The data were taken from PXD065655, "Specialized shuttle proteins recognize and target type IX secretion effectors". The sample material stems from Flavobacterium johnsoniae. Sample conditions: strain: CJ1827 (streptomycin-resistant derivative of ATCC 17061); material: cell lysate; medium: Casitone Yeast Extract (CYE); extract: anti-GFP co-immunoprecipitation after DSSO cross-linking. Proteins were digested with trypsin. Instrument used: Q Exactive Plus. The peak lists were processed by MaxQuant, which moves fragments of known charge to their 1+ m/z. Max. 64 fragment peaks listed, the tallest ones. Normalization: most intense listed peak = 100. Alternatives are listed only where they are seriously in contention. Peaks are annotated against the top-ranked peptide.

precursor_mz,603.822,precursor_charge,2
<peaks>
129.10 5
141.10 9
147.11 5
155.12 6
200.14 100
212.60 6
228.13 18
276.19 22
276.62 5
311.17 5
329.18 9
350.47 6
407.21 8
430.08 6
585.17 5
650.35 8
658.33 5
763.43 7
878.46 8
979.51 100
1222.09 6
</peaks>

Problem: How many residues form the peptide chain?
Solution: 10 residues.

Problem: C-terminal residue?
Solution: Lysine, K.

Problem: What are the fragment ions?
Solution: 129.10 y1-H2O, 147.11 y1, 200.14 a2, 228.13 b2, 311.17 b3-H2O, 329.18 b3, 650.35 y5, 763.43 y6, 878.46 y7, 979.51 y8

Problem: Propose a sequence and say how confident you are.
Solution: NITDINEIFK
Probability correct: 99%

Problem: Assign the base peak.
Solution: The peak at m/z 979.51 is the ion y8, which here means the last 8 residues (TDINEIFK), charge 1+.